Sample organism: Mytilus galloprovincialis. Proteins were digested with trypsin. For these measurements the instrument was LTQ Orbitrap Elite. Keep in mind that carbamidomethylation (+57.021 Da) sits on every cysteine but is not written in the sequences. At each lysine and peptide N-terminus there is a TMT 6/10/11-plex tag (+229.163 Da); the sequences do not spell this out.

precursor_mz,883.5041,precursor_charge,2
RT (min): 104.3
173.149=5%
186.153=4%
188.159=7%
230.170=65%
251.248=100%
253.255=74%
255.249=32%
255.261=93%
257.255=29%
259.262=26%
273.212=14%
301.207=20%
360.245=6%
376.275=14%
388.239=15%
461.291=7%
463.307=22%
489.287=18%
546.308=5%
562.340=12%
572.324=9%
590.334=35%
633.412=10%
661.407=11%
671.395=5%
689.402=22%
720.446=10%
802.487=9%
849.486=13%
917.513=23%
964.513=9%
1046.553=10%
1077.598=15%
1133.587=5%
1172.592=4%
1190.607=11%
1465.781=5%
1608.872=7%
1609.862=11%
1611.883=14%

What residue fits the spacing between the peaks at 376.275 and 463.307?
Difference 87.032, in line with serine (S) (residue mass 87.032).

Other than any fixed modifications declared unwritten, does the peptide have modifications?
No modifications to list.

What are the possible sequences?
* ASTTVLDESGISK, 99%

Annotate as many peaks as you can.
intact tag (230.170), a1 (273.212), b1 (301.207), a2 (360.245), y1 (376.275), b2 (388.239), a3 (461.291), y2 (463.307), b3 (489.287), a4 (562.340), b4-18 (572.324), b4 (590.334), y4 (633.412), a5 (661.407), b5-18 (671.395), b5 (689.402), y5 (720.446), b6 (802.487), y6 (849.486), b7 (917.513), y7 (964.513), b8 (1046.553), y8 (1077.598), b9 (1133.587), b10-18 (1172.592), b10 (1190.607), y12 (1465.781)

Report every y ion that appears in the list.
y1, y2, y4, y5, y6, y7, y8 and y12.

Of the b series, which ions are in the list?
b1, b2, b3, b4, b5, b6, b7, b8, b9 and b10.

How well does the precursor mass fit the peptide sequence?
The theoretical value, m/z 883.5010, yields a relative error of +3.5 ppm.

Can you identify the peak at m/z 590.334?
m/z 590.334 is identified as b4, representing the first 4 residues (ASTT), charge 1+.